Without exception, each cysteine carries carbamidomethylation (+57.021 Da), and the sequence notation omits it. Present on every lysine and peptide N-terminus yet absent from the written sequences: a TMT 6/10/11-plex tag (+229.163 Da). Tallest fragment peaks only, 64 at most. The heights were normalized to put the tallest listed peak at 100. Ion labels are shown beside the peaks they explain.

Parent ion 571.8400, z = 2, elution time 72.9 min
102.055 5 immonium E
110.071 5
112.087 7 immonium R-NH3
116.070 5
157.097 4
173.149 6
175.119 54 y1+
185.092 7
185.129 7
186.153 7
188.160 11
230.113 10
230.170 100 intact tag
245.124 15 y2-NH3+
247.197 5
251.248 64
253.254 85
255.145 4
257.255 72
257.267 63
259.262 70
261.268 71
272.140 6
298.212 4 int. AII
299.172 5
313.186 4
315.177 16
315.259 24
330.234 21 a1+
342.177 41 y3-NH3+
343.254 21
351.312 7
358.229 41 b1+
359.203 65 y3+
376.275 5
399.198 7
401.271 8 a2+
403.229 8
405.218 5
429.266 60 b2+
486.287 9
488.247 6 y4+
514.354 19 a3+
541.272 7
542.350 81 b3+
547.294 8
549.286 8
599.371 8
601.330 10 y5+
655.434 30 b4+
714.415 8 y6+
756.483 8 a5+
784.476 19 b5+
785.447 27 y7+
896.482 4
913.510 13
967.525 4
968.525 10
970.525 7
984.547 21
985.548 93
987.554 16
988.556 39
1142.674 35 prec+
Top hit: QAIIEPSR
Confidence in the match: 0.99
Modifications: only the fixed ones; Molecular formula: C47[13C]4H88N13[15N]O15; Calculated monoisotopic mass: 1141.6658 Da; Mass error: -0.3 ppm; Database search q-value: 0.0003; Taxon: Mytilus galloprovincialis; Observed mass: 1141.665 Da; Residues whose order the peaks leave open: P6-S7

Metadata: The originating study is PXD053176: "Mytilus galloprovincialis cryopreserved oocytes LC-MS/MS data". The sample was sourced from Mytilus galloprovincialis. Digestion of the proteins employed trypsin. Instrument for these spectra: LTQ Orbitrap Elite.